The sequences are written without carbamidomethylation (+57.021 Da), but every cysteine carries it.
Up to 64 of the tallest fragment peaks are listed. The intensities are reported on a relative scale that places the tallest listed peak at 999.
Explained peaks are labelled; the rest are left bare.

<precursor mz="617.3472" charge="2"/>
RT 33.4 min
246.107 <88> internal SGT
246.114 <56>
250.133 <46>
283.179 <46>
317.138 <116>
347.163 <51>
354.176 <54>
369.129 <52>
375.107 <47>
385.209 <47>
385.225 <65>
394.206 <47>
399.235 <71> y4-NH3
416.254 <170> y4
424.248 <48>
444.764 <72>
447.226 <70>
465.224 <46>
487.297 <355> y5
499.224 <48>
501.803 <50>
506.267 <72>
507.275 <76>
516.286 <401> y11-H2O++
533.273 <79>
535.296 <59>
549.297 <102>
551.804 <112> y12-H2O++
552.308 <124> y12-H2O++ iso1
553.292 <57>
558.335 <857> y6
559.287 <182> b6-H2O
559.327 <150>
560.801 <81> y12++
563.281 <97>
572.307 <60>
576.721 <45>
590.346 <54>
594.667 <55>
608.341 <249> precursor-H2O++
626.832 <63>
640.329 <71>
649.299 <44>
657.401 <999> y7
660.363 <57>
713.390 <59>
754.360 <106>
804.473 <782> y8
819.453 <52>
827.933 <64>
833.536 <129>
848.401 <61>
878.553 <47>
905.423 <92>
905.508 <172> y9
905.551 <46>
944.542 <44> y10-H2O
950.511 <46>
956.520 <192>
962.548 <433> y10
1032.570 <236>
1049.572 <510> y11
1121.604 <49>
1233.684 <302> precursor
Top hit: LASGTFVAAGALR
Certainty: confident
Modified residues: none
Molecular formula: C55H92N16O16
Measured neutral mass: 1232.680 Da

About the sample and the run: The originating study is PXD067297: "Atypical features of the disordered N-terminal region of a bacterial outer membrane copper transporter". Sample from Caulobacter vibrioides NA1000. The sample: strain: NA1000; medium: PYE. The proteins had been digested by trypsin. Instrument = timsTOF Pro.